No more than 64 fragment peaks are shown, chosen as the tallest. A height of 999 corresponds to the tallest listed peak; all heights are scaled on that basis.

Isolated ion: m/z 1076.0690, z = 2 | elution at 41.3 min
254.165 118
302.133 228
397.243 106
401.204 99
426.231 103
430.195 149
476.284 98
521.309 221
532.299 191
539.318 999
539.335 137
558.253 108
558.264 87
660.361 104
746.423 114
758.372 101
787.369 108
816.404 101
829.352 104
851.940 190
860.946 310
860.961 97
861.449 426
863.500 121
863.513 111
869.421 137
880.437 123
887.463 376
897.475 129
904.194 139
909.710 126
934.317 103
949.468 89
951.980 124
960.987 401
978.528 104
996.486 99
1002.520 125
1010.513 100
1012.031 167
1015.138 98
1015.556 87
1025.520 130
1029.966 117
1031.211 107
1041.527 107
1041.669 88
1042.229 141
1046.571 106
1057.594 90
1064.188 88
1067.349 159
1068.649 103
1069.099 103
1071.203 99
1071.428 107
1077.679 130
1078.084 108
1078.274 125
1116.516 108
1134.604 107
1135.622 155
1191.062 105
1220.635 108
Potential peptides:
1. GTLGPLPQVDGVQTQQTAEVI (90%)
Modified residues: none
Chemical formula: C93H155N25O33
Monoisotopic mass: 2150.1219 Da
Bonds covered: 7 of 20
Protein match: Ensconsin (Map7, O88735)
Location: 710-730
Protein's organism: Mus musculus
Order not fixed by the main ion series: G1-P5, P7-V9, G11-V12, Q13-Q15, T17-I21
Assigned peaks:
254.165 118 ?
302.133 228 internal TAE
397.243 106 ?
401.204 99 internal TAEV
426.231 103 b5
430.195 149 internal QTAE
476.284 98 ?
521.309 221 b6-18
532.299 191 y5
539.318 999 b6
539.335 137 ?
558.253 108 ?
558.264 87 ?
660.361 104 y6
746.423 114 b8-18
758.372 101 ?
787.369 108 ?
816.404 101 ?
829.352 104 ?
851.940 190 ?
860.946 310 ?
860.961 97 ?
861.449 426 ?
863.500 121 b9
863.513 111 ?
869.421 137 ?
880.437 123 ?
887.463 376 ?
897.475 129 ?
904.194 139 ?
909.710 126 ?
934.317 103 ?
949.468 89 ?
951.980 124 ?
960.987 401 ?
978.528 104 b10
996.486 99 ?
1002.520 125 ?
1010.513 100 ?
1012.031 167 ?
1015.138 98 ?
1015.556 87 ?
1025.520 130 ?
1029.966 117 ?
1031.211 107 ?
1041.527 107 ?
1041.669 88 ?
1042.229 141 ?
1046.571 106 ?
1057.594 90 ?
1064.188 88 ?
1067.349 159 ?
1068.649 103 ?
1069.099 103 ?
1071.203 99 ?
1071.428 107 ?
1077.679 130 ?
1078.084 108 ?
1078.274 125 ?
1116.516 108 ?
1134.604 107 b12
1135.622 155 ?
1191.062 105 ?
1220.635 108 ?

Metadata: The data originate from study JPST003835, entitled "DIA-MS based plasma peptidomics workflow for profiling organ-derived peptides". The biological source of the sample is Mus musculus. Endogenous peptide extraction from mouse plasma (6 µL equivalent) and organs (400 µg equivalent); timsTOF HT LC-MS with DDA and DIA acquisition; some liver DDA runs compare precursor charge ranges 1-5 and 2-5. Conditions of this sample: material: pancreas; extract: endogenous peptide extract. A protease was not used on the sample before the peptides were measured. Mass spectrometer: timsTOF HT.